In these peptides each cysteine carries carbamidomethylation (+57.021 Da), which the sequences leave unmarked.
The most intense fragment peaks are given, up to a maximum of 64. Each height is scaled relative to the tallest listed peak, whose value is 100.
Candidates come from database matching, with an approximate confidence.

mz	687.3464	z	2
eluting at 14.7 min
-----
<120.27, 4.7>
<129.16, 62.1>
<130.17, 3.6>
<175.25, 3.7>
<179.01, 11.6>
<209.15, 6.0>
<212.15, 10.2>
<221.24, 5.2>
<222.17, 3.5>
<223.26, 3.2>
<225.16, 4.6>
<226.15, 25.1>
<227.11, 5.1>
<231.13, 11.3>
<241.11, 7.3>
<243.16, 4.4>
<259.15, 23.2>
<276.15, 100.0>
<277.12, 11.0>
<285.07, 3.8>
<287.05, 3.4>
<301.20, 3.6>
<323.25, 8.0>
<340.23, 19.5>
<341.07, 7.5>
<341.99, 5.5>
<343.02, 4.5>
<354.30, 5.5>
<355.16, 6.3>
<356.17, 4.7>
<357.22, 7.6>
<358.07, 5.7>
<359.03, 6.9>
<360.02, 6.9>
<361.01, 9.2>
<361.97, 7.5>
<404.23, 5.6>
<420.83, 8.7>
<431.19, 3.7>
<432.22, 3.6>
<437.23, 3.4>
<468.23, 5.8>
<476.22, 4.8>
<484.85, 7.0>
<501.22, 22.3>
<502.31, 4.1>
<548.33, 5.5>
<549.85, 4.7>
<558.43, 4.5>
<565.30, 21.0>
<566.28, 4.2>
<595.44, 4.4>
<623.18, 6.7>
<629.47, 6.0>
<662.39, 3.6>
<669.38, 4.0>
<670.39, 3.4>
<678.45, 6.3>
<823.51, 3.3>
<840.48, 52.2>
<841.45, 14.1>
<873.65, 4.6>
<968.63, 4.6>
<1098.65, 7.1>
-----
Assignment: EEFKPNKPKPC (confidence 99%)
Modified residues: only the fixed ones | Formula: C61H96N16O18S | Calculated monoisotopic mass: 1372.6809 Da | Backbone bonds with an ion: 8 of 10 | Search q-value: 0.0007 | Protein: 5'-3' exoribonuclease 2 (XRN2, Q9H0D6) | Residues: 253-263 | Protein's organism: Homo sapiens
What each peak is:
- 276.15: y2
- 840.48: y7
- 259.15: b2
- 501.22: y4
- 841.45: y7 13C
- 179.01: y1
- 231.13: a2
- 420.83: y7++
- 241.11: b2-H2O
- 484.85: y8++
- 678.45: p-H2O++
- 629.47: y5
- 404.23: y3
- 120.27: Imm-F
- 968.63: y8
- 558.43: y9++
- 502.31: y4 13C
- 823.51: y7-NH3

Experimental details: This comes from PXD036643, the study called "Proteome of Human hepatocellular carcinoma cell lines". Sample origin: Homo sapiens. The sample: run type: fraction series; strain: HCCLM3; material: cultured cells; health: hepatocellular carcinoma; medium: DMEM with 10% fetal bovine serum; extract: whole-cell lysate tryptic peptides, high-pH reversed-phase fractionated; fraction: 3. Digestion of the proteins employed trypsin. Instrument used: Q Exactive HF. Fragmentation used: HCD. Fragment m/z values are accurate only to about 0.5.